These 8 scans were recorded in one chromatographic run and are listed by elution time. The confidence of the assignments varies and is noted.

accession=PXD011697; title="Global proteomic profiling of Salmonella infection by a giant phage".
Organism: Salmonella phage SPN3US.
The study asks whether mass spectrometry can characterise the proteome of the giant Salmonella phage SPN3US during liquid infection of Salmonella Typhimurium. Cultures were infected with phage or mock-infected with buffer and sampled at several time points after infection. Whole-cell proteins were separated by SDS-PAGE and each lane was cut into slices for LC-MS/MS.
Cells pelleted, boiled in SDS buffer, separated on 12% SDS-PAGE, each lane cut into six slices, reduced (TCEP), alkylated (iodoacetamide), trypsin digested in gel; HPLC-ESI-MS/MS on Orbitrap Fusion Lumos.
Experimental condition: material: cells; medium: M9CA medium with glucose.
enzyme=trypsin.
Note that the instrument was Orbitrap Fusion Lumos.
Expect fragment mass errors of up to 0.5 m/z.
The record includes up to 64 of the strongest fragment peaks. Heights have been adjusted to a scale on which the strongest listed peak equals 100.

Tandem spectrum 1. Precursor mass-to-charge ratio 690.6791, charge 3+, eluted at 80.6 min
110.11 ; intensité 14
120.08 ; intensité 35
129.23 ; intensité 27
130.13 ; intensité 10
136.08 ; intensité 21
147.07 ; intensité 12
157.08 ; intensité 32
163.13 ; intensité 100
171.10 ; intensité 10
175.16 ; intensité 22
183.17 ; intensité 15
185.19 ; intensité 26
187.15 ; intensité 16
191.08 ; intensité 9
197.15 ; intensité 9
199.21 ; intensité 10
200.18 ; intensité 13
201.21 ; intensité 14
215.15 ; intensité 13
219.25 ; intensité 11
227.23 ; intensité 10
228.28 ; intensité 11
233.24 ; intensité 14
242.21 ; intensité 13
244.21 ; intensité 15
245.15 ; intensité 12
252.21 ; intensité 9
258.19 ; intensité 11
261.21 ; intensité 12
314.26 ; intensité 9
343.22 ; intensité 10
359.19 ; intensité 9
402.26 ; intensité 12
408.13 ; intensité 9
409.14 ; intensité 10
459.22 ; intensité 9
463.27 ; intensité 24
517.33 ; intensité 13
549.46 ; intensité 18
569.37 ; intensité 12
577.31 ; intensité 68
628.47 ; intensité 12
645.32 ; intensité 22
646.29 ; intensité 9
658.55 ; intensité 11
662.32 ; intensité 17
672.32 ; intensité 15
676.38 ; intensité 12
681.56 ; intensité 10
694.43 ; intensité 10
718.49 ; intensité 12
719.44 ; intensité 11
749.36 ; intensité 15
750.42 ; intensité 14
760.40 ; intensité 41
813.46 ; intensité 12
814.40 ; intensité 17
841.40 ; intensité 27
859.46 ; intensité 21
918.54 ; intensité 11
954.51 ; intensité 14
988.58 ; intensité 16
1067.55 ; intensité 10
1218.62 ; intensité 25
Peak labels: y1 +R at 175.16, y3 +QV at 402.26, y4 +D at 517.33, y5 +Q at 645.32, y6 +N(+0.98) at 760.40, y7 +V at 859.46, y8 +E at 988.58, b2 +KV at 228.28, b3 +D at 343.22, b6 +YST at 694.43, b7 +F at 841.40, b8 +L at 954.51, y1-H2O at 157.08, b3-H2O^2 at 163.13, b6-H2O at 676.38, a2 at 200.18, a7 at 813.46, F immonium at 120.08, Y immonium at 136.08, y5 13C at 646.29
Best hit: KVDYSTFLQEVN(+0.98)QDQVR, 75%; KVDYSTFLQEVNQ(+0.98)DQVR, 20%

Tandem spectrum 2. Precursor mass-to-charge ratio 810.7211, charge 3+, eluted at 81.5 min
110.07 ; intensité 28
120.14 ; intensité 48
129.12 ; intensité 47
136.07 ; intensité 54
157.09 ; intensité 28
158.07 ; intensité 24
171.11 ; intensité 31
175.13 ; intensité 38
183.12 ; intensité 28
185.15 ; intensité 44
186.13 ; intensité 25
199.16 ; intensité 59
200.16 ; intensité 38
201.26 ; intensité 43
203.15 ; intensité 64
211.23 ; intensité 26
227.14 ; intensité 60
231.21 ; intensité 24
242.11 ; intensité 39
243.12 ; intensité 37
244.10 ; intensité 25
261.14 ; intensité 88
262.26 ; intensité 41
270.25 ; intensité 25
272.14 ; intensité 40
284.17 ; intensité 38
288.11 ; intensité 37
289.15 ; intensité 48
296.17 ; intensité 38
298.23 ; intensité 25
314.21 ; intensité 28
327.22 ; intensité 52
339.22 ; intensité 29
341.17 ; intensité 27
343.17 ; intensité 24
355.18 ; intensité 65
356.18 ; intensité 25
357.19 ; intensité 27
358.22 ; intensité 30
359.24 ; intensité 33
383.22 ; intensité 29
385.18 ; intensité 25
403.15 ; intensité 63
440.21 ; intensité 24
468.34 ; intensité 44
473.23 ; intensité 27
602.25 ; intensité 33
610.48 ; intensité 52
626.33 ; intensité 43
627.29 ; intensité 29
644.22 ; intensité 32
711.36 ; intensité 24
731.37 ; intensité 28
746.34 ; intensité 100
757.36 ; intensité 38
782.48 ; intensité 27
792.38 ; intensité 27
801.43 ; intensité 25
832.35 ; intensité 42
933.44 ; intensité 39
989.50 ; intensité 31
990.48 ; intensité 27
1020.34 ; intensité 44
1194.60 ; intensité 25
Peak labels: y1 +R at 175.13, y2 +P at 272.14, y3 +S at 359.24, y4 +N at 473.23, y5 +E at 602.25, y6 +E at 731.37, y7 +T at 832.35, y8 +T at 933.44, y9 +S at 1020.34, b2 +(+26.02)-DF at 289.15, b3 +N at 403.15, b6 +PSG at 644.22, b7 +I at 757.36, y1-H2O at 157.09, y3-H2O at 341.17, b3-H2O at 385.18, a2 at 261.14, F immonium at 120.14
Best hit: (+26.02)-DFNPSGIILSGGPESTTEENSPR, 90%
PTMs: an acetaldehyde adduct on the N-terminus
Explained intensity: 30%
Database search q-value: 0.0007
Residues whose order the peaks leave open: D1-F2, P4-G6, I8-E14

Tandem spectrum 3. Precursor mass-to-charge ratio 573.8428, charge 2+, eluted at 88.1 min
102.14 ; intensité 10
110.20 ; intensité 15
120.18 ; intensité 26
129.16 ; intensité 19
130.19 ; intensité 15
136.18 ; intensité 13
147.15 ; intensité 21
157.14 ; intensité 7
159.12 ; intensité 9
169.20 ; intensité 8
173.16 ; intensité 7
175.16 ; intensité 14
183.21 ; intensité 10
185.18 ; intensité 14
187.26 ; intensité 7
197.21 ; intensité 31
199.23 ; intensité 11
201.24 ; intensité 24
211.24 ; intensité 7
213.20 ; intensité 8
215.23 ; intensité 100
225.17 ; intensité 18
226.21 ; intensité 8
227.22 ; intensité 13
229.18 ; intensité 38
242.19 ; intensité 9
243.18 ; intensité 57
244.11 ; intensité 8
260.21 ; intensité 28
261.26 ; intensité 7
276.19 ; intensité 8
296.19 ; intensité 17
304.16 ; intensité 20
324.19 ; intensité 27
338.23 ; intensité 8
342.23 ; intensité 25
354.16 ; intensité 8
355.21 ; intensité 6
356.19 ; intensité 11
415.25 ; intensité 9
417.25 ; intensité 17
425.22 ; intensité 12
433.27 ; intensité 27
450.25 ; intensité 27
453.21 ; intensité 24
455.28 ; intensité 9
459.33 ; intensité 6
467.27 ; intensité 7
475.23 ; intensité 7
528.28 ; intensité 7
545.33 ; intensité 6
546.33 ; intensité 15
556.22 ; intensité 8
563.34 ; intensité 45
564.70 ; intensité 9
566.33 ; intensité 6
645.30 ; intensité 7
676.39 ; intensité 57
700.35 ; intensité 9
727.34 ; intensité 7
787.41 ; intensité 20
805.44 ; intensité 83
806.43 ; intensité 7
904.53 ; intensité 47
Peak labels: y1 +K at 147.15, y2 +L at 260.21, y3 +W(+3.99) at 450.25, y4 +L at 563.34, y5 +L at 676.39, y6 +E at 805.44, y7 +V at 904.53, b2 +EL at 243.18, b3 +V at 342.23, y1-H2O at 129.16, y2-H2O at 242.19, y3-NH3 at 433.27, y4-H2O at 545.33, y4-NH3 at 546.33, b2-H2O at 225.17, b3-H2O at 324.19, b4-H2O at 453.21, b5-H2O at 566.33, a1 at 102.14, a2 at 215.23, parent-H2O^2 at 564.70, y6 13C at 806.43
Best hit: ELVELLW(+3.99)LK, 90%
PTMs: oxidation to kynurenine on W7
Elemental formula: C55H91N11O15
Explained intensity: 57%
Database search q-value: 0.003
Residues whose order the peaks leave open: E1-L2

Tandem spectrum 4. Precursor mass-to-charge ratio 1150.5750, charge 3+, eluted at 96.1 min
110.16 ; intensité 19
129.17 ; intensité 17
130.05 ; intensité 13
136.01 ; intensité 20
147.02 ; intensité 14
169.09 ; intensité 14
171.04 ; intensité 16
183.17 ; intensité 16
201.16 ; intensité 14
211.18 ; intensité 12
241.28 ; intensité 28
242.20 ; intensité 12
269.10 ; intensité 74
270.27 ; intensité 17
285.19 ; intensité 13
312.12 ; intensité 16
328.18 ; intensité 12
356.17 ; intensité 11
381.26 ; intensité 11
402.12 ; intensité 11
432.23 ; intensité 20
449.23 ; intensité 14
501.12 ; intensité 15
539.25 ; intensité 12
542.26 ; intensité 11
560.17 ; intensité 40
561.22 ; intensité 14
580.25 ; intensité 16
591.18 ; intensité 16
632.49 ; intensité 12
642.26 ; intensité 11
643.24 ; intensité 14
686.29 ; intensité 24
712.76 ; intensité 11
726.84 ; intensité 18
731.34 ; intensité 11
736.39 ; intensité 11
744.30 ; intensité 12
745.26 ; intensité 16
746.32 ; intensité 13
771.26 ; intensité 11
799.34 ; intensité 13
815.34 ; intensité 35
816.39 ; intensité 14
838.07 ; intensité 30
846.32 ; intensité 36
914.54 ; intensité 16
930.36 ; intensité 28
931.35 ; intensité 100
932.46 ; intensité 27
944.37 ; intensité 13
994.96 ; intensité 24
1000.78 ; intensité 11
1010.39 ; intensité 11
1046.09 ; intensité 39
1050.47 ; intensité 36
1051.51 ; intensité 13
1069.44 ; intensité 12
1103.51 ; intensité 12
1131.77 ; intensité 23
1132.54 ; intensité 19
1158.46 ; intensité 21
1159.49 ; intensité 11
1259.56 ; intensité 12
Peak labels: y3 +INR at 402.12, y6 +IND at 744.30, y8 +SI at 944.37, y13^2 at 731.34, y20^3 at 745.26, y23^2 +DGI at 1259.56, b4 at 356.17, b9 at 931.35, b11 +DG at 1103.51, b16^2 at 838.07, b18^2 +LA at 930.36, b19^2 +E at 994.96, b2-NH3 at 169.09, b9-NH3 at 914.54, H immonium at 110.16, Y immonium at 136.01, b9 13C at 932.46
Best hit: KGGISEFVLDGITGYHLAEPMSSDSIINDINR as its M+1 isotope, 60%

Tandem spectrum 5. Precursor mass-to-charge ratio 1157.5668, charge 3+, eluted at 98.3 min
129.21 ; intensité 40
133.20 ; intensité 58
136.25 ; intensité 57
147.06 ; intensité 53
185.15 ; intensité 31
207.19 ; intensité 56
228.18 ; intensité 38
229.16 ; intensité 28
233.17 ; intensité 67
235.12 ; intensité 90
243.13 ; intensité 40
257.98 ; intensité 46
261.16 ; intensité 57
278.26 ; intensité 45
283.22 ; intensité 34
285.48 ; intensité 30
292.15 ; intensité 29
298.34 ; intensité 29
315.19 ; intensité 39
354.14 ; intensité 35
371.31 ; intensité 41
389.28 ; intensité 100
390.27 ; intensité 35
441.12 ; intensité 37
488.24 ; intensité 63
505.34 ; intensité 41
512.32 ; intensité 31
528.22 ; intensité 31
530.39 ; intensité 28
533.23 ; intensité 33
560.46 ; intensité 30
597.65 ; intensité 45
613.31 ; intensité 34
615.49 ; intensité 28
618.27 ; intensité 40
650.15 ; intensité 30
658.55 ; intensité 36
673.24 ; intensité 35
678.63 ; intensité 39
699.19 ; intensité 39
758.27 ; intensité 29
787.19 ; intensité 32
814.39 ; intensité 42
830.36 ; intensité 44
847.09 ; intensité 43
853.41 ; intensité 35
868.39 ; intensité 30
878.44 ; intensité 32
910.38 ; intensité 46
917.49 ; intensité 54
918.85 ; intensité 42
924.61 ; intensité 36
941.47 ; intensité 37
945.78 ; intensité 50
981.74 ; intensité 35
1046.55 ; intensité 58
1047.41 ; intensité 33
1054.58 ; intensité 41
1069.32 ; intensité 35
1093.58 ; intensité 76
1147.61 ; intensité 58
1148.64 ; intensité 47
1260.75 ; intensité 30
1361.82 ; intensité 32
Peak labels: y1 +K at 147.06, y7 at 830.36, y8 +S at 917.49, y9 +E at 1046.55, y10 +T at 1147.61, y11 +I at 1260.75, y12 +T at 1361.82, b2 +AY at 235.12, b5 +VQA at 533.23, b9 at 941.47, b10 +I at 1054.58, a2 at 207.19, Y immonium at 136.25, y9 13C at 1047.41, y10 13C at 1148.64
Best hit: AYVQAN(+0.98)GHVINQDPYQYFTITESAEQELIK, 80%

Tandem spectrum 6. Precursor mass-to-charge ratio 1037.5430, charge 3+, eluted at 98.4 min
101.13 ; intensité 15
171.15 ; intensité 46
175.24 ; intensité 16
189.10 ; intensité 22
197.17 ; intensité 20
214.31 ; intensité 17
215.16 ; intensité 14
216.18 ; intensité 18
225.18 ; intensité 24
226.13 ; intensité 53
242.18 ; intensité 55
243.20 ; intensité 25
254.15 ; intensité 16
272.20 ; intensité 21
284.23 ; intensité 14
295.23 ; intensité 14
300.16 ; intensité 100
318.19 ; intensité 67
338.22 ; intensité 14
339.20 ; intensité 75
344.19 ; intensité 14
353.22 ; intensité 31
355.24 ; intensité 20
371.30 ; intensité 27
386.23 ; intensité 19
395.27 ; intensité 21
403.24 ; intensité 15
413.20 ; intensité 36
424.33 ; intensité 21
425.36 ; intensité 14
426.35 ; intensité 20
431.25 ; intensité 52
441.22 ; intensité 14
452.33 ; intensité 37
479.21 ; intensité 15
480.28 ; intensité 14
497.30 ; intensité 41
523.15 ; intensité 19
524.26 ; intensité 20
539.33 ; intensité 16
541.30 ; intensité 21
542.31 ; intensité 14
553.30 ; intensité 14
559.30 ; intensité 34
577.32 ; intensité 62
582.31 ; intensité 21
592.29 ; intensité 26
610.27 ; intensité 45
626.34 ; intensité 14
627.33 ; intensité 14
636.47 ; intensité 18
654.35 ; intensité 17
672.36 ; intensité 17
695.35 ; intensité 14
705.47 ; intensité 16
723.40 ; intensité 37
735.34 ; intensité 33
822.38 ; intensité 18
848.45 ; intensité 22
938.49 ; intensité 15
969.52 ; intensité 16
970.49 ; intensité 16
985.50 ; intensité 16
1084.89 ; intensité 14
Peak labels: y4 at 480.28, y5 +P at 577.32, y7 +GT at 735.34, y8 +L at 848.45, y9 +H at 985.50, y19^2 at 1084.89, y19^3 at 723.40, b2 +ST at 189.10, b3 +E at 318.19, b4 +L at 431.25, b5 +Q at 559.30, b6 +L at 672.36, b2-H2O at 171.15, b3-H2O at 300.16, b4-H2O at 413.20, b5-H2O at 541.30, b6-H2O at 654.35, a4 at 403.24
Best hit: STELQLPSSPQLITTPTLW(+31.99)HLGTPFEGK, 30%

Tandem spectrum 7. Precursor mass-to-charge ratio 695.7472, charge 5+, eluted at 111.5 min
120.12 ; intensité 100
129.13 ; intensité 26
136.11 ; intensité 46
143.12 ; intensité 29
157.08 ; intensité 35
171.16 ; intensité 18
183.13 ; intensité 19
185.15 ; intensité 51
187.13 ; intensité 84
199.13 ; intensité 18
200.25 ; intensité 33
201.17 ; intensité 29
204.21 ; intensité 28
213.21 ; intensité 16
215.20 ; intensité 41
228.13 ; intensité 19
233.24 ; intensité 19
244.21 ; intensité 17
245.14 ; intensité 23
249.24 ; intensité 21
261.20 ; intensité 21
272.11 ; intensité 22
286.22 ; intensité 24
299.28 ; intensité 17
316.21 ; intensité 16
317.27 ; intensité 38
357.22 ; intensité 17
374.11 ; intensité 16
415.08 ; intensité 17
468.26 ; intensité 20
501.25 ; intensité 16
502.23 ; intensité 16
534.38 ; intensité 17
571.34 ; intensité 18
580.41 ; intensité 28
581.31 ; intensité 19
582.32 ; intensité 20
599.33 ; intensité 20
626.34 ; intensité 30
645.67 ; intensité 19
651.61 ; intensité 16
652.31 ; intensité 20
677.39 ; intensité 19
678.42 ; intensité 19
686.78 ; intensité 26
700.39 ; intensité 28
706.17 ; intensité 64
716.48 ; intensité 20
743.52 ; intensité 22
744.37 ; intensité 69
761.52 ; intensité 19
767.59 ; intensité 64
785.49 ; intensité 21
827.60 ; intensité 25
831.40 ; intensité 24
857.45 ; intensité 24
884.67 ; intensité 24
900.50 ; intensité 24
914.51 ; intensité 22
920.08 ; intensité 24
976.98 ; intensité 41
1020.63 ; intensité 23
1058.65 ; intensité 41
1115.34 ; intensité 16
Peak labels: y2 +GK at 204.21, y3 +I at 317.27, y5^2 +GD at 245.14, y6 +H at 626.34, y10^2 at 580.41, y14^2 at 827.60, y15^2 +N at 884.67, y16^2 +A at 920.08, y17^2 +N at 976.98, y18^2 +Y at 1058.65, y18^3 at 706.17, y19^2 +I at 1115.34, y20^3 +A at 767.59, b2 +TL at 215.20, b3 +A at 286.22, b4 +A at 357.22, b6 +EL at 599.33, b8 +AD at 785.49, b9 +E at 914.51, y1-H2O at 129.13, y3-H2O at 299.28, b5-H2O at 468.26, a2 at 187.13, F immonium at 120.12, Y immonium at 136.11
Best hit: TLAAELADEFLAIYNANHLDEYRVDHGDIGK as its M+1 isotope, 99%
PTMs: none
Elemental formula: C154H233N41O51
Explained intensity: 50%
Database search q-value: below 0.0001
Residues whose order the peaks leave open: T1-L2, E5-L6, A7-D8, F10-L11, H18-E21, Y22-D25, G27-D28, G30-K31

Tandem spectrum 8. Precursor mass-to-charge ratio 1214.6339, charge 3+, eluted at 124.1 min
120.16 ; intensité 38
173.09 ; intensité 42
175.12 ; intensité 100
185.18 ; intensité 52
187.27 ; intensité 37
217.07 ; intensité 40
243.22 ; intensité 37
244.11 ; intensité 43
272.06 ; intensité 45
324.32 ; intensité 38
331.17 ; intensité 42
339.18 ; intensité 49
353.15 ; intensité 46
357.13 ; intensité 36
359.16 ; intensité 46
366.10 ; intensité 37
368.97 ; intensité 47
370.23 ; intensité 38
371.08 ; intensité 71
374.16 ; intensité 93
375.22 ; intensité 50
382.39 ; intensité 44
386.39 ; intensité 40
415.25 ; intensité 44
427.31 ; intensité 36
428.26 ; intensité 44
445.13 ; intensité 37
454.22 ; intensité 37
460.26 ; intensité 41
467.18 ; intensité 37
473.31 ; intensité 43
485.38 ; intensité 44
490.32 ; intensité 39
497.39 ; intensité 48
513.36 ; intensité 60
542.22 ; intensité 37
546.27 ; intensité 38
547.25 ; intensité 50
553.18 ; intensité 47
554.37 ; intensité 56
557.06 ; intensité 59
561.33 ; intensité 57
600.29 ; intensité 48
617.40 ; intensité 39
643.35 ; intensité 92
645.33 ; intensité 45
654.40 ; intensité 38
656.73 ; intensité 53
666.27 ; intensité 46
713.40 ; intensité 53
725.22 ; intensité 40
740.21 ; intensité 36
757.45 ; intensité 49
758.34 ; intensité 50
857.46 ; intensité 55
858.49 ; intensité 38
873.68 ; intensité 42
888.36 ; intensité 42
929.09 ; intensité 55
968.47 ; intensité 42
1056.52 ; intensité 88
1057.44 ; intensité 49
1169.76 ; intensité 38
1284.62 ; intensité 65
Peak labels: y1 +R at 175.12, y4 +AGA at 374.16, y5 +V at 473.31, y7 +GL at 643.35, y9 +TL at 857.46, y11 +AQ at 1056.52, y12 +L at 1169.76, b3 +VAC(+57.02) at 331.17, b8 at 758.34, y9 13C at 858.49, y11 13C at 1057.44
Best hit: VAC(+57.02)ADGALEIITGQAGDDITVQGSQLAQTLGLVAGAR as its M+2 isotope, 90%
PTMs: carbamidomethylation on C3
Elemental formula: C153H259N45O55S
Explained intensity: 22%
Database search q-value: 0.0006
Residues whose order the peaks leave open: V1-C3, A4-L8, E9-Q25, A27-Q28, T29-L30, G31-L32, A34-A36